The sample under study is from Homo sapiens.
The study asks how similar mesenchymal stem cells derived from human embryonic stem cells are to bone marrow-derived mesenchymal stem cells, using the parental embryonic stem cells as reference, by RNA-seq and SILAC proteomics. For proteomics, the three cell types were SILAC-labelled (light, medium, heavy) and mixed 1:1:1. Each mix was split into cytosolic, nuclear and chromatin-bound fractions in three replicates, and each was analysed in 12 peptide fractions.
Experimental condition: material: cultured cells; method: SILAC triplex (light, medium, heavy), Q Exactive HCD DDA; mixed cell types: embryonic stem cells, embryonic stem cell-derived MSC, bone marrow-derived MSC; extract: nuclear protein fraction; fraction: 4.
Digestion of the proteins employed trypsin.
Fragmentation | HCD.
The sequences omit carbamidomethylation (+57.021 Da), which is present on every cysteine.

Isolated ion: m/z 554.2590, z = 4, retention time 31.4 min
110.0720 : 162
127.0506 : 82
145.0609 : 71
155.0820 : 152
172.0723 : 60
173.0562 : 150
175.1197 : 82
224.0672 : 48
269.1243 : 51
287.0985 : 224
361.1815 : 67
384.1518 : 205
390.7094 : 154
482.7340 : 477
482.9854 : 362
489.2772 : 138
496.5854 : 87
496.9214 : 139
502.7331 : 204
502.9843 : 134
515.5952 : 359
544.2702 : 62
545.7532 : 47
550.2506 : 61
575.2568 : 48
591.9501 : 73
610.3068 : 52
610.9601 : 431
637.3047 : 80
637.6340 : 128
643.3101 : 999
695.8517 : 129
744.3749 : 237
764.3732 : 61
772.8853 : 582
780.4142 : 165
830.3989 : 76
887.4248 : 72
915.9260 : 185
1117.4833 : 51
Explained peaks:
110.0720  imm. H
145.0609  a2
155.0820  int(PG)
172.0723  int(GN)
173.0562  b2
175.1197  y1
269.1243  int(GNP)
287.0985  b3
361.1815  y3
384.1518  b4
390.7094  y7 2+
482.7340  y19 4+
482.9854  y19 4+ 13C
489.2772  y4
496.5854  y14 3+
496.9214  y14 3+ 13C
515.5952  y15 3+
591.9501  y17 3+
610.3068  y11-NH3 2+
610.9601  y18 3+
643.3101  y19 3+
695.8517  y13 2+
744.3749  y14 2+
764.3732  y15-NH3 2+
772.8853  y15 2+
780.4142  y7
830.3989  y16 2+
887.4248  y17 2+
915.9260  y18 2+
1117.4833  b12-NH3
Candidate: DGNPGNDGPPGRDGQPGHKGER
Match probability: 99%
Modifications: none
Elemental formula: C88H136N34O34
Precursor error: +5.0 ppm
Matched intensity: 87%